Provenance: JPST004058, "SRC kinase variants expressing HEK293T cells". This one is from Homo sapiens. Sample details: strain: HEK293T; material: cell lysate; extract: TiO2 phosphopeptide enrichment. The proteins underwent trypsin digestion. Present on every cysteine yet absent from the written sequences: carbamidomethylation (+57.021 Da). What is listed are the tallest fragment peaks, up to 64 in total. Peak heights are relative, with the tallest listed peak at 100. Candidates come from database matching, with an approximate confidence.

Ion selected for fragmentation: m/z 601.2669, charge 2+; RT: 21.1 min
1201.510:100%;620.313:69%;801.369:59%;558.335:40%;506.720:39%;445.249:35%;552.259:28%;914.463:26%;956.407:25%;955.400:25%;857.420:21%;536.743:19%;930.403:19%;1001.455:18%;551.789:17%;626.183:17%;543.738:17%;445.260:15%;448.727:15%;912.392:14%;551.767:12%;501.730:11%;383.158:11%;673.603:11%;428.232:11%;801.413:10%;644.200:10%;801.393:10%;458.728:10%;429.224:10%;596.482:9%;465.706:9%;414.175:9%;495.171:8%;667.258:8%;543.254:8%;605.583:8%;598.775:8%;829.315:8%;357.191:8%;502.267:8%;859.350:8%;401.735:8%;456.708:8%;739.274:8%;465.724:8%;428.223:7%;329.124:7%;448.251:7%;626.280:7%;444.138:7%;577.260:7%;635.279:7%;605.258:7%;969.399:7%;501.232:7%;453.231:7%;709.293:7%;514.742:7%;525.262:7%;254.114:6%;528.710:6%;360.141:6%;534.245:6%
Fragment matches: {"801.369": "y6", "558.335": "y5", "445.249": "y4", "536.743": "y9 2+", "930.403": "y7", "1001.455": "y8", "626.183": "b5-H2O", "912.392": "y7-H2O", "383.158": "b4-H2O", "644.200": "b5", "465.706": "y7 2+", "357.191": "y3-NH3", "456.708": "y7-H2O 2+", "739.274": "b6-H2O", "428.223": "y4-NH3", "501.232": "y8 2+", "254.114": "b3-H2O"}
Likeliest peptide: EAAEY(ph)IAQAR
P(correct): 0.99
Modified residues: phosphorylation on Y5 | Elemental formula: C48H77N14O20P | Bond coverage: 6 of 9 | From protein: Peroxisomal biogenesis factor 3 (PEX3, P56589) | Species: Homo sapiens